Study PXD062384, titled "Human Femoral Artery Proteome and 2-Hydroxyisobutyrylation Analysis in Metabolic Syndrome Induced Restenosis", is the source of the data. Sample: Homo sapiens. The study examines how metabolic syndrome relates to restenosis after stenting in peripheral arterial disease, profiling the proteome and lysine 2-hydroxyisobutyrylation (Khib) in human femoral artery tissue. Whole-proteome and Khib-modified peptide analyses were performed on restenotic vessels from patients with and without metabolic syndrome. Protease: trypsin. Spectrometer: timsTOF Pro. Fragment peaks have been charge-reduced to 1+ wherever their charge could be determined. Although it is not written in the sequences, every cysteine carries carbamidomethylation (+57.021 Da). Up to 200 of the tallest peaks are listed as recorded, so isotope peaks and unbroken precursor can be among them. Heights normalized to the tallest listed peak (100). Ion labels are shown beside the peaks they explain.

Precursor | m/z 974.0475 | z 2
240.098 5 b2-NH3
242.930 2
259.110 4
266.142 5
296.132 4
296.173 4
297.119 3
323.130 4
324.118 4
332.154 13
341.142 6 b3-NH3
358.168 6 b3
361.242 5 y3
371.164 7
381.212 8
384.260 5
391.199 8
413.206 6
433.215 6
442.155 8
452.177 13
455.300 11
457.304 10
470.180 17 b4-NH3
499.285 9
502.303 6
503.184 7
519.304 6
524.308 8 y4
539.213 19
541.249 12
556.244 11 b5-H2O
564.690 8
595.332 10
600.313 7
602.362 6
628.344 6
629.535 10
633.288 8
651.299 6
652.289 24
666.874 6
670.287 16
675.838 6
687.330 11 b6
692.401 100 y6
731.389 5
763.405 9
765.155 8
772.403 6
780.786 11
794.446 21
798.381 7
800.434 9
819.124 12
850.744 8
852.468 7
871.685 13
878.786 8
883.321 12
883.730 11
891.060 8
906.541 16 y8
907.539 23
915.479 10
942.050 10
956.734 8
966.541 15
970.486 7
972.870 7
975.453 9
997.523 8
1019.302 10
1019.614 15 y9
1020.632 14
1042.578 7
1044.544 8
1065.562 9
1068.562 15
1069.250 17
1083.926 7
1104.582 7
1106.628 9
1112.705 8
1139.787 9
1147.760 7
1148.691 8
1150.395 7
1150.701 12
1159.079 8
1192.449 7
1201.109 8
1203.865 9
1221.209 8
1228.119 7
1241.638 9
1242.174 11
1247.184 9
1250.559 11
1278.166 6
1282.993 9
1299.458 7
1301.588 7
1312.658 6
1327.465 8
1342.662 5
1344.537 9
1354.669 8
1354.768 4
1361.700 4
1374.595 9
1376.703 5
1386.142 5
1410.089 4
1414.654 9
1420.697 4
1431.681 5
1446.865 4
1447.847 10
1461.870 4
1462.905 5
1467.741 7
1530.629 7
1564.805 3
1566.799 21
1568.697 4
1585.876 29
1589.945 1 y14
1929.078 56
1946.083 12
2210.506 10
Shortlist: {"QQTESLLQLLTPAYITK": "strong, 90%"}
Elemental formula: C88H147N21O28
Precursor mass error: +4.1 ppm
Explained intensity: 16%
Backbone bonds with an ion: 7 of 16
Species: Homo sapiens
Precursor neutral mass: 1946.080 Da